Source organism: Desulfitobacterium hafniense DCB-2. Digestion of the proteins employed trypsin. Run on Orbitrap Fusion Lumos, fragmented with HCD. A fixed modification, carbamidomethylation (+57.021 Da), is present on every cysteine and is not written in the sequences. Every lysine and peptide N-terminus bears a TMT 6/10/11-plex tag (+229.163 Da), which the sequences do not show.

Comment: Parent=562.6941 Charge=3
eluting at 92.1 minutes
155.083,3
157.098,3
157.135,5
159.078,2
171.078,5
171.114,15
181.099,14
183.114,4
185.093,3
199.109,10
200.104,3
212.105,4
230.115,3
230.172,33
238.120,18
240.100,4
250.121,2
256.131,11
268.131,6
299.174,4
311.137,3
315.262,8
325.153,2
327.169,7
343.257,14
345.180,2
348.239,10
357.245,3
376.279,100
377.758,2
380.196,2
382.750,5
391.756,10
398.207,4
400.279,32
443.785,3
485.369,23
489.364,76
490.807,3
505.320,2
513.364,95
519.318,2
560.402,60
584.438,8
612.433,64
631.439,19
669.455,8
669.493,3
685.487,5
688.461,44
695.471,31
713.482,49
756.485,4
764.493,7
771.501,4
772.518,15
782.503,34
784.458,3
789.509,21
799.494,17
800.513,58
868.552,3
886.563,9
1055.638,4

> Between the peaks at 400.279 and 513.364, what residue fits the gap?
The gap comes to 113.085. The residue that fits is leucine or isoleucine (L/I), residue mass 113.084.

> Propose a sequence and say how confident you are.
IGIVTSPTGAAIK (0.99)

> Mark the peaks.
157.098 = internal SP-CO | 159.078 = internal TG | 171.114 = internal GI | 181.099 = internal PT-H2O | 185.093 = internal SP | 199.109 = internal PT | 200.104 = internal GAA | 212.105 = internal TGA-H2O | 230.115 = internal TGA | 230.172 = whole tag | 238.120 = internal PTG-H2O | 256.131 = internal PTG | 315.262 = a1 | 327.169 = internal PTGA | 343.257 = b1 | 376.279 = y1 | 398.207 = internal PTGAA | 400.279 = b2 | 443.785 = y7^2 | 485.369 = a3 | 489.364 = y2 | 513.364 = b3 | 560.402 = y3 | 584.438 = a4 | 612.433 = b4 | 631.439 = y4 | 685.487 = a5 | 688.461 = y5 | 695.471 = b5-H2O | 713.482 = b5 | 771.501 = y6-H2O | 772.518 = a6 | 782.503 = b6-H2O | 789.509 = y6 | 800.513 = b6 | 868.552 = y7-H2O | 886.563 = y7 | 1055.638 = b9

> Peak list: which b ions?
b1, b2, b3, b4, b5, b6 and b9.

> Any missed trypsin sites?
None were missed.

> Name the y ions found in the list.
y1, y2, y3, y4, y5, y6 and y7.